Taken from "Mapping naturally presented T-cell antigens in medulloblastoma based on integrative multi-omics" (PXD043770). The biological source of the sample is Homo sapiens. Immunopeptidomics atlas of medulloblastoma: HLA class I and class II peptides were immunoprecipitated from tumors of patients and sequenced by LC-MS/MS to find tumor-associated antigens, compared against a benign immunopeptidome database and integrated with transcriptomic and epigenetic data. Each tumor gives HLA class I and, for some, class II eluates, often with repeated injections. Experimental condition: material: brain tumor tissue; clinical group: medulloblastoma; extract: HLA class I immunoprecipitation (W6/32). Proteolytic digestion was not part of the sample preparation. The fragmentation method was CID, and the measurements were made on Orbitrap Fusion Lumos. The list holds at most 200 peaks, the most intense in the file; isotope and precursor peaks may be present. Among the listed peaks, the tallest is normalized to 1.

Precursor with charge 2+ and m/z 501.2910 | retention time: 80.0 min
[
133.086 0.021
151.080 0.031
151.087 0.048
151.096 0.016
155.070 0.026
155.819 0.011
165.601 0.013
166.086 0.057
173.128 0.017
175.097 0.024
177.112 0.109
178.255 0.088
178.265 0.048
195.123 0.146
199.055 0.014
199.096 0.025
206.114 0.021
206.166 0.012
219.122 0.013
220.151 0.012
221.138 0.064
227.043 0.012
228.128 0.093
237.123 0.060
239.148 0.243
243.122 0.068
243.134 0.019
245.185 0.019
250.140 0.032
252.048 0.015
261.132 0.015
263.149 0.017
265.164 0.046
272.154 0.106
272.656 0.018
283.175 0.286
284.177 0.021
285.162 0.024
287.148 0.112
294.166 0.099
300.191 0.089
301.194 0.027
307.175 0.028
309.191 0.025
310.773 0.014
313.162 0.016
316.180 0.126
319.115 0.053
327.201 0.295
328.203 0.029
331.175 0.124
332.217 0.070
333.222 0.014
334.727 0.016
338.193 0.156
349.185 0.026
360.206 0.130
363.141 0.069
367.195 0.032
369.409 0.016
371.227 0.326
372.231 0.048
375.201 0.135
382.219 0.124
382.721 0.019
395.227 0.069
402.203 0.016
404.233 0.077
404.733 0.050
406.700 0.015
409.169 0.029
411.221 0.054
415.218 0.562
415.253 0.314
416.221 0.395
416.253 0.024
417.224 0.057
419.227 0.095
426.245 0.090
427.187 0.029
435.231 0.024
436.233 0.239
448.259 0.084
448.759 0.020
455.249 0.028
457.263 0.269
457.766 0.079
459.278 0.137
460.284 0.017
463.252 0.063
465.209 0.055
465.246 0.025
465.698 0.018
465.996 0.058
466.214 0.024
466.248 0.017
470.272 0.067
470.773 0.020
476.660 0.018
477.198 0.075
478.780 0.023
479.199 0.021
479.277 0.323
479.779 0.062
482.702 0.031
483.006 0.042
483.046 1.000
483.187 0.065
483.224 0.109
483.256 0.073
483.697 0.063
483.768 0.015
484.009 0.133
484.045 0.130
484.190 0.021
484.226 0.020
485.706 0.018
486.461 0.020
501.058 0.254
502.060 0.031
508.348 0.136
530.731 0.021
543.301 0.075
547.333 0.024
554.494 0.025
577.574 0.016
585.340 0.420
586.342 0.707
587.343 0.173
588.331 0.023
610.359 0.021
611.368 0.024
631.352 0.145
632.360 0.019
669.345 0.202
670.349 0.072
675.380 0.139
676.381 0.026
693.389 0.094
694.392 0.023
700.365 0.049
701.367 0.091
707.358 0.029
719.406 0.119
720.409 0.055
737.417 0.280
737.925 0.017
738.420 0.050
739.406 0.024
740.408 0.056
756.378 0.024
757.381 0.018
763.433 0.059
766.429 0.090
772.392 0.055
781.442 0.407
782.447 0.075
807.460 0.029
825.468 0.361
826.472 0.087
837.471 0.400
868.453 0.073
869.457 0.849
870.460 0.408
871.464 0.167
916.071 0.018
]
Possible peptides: no peptide assigned